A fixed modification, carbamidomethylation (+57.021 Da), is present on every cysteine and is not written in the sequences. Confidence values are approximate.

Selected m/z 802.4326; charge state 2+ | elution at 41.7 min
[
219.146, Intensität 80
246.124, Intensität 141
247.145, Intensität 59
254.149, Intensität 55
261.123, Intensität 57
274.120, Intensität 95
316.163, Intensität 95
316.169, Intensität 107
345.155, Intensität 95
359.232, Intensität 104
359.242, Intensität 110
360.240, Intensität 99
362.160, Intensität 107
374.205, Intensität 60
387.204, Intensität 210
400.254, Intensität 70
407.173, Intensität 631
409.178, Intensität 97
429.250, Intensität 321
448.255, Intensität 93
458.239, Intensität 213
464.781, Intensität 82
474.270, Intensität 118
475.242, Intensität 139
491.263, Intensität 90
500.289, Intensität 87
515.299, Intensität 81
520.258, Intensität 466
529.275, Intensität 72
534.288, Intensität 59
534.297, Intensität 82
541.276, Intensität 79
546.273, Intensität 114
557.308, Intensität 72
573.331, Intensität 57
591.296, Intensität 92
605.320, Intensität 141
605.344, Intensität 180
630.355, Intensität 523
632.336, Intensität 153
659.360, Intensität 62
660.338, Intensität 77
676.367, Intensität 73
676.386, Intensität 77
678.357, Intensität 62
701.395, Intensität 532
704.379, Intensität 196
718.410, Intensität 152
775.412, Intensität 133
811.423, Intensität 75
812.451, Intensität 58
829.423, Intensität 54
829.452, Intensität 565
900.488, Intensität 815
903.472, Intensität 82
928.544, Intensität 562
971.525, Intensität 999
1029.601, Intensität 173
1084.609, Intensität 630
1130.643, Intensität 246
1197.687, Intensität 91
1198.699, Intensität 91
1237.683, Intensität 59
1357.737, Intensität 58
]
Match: FVCLLAAQAGVDALR
Match confidence: 99%
Modified residues: only the fixed ones; Elemental formula: C71H118N20O20S; Monoisotopic mass: 1602.8552 Da; Precursor mass error: -2.8 ppm; Share of listed intensity explained: 61%; Backbone bonds with an ion: 11 of 14; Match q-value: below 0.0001; From protein: Uracil phosphoribosyltransferase (upp, B8GYP3); Organism: Caulobacter vibrioides; Precursor neutral mass: 1602.851 Da; Order taken from the database: F1-V2, A13-R15
Explained peaks: 219.146 = a2, 246.124 = internal-CL-CO, 247.145 = b2, 274.120 = internal-CL, 359.242 = y3, 387.204 = internal-CLL, 407.173 = b3, 458.239 = internal-CLLA, 474.270 = y4, 520.258 = b4, 534.297 = y11-NH3²⁺, 573.331 = y5, 630.355 = y6, 676.386 = a6, 701.395 = y7, 704.379 = b6, 775.412 = b7, 829.452 = y8, 900.488 = y9, 903.472 = b8, 971.525 = y10, 1084.609 = y11, 1197.687 = y12, 1198.699 = y12 iso1, 1357.737 = y13

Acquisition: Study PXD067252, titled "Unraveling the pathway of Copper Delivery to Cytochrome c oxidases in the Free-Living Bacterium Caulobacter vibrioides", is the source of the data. Material from Caulobacter vibrioides NA1000 was analysed. Experimental condition: strain: NA1000; material: whole cells. The enzyme used for digestion was trypsin. Acquired on timsTOF Pro.